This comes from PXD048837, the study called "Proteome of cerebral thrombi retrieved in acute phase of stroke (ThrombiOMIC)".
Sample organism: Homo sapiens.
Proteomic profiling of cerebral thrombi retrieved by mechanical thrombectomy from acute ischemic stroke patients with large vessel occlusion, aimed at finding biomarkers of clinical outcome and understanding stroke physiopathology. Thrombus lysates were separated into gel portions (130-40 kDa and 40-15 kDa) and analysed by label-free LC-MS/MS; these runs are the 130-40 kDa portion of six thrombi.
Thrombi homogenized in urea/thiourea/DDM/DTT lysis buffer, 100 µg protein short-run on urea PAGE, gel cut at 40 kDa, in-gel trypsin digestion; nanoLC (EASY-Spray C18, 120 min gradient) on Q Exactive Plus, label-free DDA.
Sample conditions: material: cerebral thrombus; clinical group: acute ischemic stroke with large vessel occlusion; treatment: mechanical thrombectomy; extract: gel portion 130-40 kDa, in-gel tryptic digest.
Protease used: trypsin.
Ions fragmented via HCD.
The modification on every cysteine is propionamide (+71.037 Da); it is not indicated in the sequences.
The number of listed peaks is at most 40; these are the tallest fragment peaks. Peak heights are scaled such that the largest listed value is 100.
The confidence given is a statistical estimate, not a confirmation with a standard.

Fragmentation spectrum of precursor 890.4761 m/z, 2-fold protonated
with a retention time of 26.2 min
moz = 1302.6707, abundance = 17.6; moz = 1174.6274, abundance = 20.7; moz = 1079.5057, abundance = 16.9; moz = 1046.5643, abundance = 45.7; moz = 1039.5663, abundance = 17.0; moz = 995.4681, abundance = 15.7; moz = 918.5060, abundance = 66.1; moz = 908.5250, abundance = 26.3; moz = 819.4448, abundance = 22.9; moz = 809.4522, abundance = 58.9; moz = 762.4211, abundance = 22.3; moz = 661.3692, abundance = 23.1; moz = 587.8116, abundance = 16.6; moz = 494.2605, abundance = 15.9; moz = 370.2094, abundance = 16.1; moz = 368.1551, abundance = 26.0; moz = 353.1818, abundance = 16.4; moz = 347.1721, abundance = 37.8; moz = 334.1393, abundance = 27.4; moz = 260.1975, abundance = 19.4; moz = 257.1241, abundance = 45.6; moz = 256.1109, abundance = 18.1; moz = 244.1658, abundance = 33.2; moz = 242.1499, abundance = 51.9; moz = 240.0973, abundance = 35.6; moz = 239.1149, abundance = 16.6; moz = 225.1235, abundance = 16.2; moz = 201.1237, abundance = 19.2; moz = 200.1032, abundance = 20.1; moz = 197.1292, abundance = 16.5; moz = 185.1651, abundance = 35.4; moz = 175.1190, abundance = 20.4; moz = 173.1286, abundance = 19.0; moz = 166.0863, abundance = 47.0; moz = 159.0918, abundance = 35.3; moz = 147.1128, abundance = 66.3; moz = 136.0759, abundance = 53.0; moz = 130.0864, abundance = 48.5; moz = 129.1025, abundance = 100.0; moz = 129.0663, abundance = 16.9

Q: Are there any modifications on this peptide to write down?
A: No, none.

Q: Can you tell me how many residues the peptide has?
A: A total of 16 residues.

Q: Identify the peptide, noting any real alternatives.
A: KFANSLTGVQQQLQAF, 99%

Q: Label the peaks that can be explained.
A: [(166.0863, "y1"), (347.1721, "y3-H2O"), (370.2094, "QQL internal"), (587.8116, "b11++"), (661.3692, "b6"), (762.4211, "b7"), (819.4448, "b8"), (918.5060, "b9"), (1046.5643, "b10"), (1174.6274, "b11"), (1302.6707, "b12")]

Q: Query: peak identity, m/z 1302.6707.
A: m/z 1302.6707 represents b12, namely the first 12 residues (KFANSLTGVQQQ), charge 1+.

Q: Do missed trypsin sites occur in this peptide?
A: Number missed: 1, directly after K1.

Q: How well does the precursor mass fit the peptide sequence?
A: The calculated m/z is 890.4730, so the error is +3.4 ppm.